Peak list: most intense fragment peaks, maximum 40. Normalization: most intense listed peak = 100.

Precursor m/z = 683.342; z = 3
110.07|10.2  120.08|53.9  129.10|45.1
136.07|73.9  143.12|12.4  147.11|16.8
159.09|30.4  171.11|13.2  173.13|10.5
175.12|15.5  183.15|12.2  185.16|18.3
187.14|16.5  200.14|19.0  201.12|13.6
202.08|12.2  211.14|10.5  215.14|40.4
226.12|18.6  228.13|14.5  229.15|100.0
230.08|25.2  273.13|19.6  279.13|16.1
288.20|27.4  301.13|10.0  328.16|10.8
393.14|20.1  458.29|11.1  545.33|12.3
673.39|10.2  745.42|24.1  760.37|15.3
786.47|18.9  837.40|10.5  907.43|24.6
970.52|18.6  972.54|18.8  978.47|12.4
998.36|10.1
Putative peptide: NWIDKEEYPQSAAIDLR, fairly confident
Modifications: none | Calculated monoisotopic mass: 2047.0011 Da | Bonds covered: 5 of 16 | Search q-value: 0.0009 | Observed mass: 2047.004 Da | Residues whose order the peaks leave open: N1-W2, I3-Y8, P9-Q10, S11-D15
Ion assignments:
110.07|10.2(?)  120.08|53.9(?)  129.10|45.1(?)
136.07|73.9(immonium Y)  143.12|12.4(?)  147.11|16.8(?)
159.09|30.4(immonium W)  171.11|13.2(?)  173.13|10.5(?)
175.12|15.5(y1)  183.15|12.2(?)  185.16|18.3(?)
187.14|16.5(?)  200.14|19.0(?)  201.12|13.6(?)
202.08|12.2(?)  211.14|10.5(?)  215.14|40.4(?)
226.12|18.6(?)  228.13|14.5(?)  229.15|100.0(?)
230.08|25.2(?)  273.13|19.6(a2)  279.13|16.1(?)
288.20|27.4(y2)  301.13|10.0(b2)  328.16|10.8(?)
393.14|20.1(?)  458.29|11.1(?)  545.33|12.3(?)
673.39|10.2(?)  745.42|24.1(y7)  760.37|15.3(?)
786.47|18.9(?)  837.40|10.5(?)  907.43|24.6(?)
970.52|18.6(y9)  972.54|18.8(?)  978.47|12.4(?)
998.36|10.1(?)

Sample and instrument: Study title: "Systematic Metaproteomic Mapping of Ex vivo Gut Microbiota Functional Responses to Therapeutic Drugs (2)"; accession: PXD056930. The sample: organism: human gut metagenome; material: feces (ex vivo cultured gut microbiota). Peptides were produced with trypsin as the protease. The measurements used Orbitrap Exploris 480 as the mass spectrometer and HCD for fragmentation.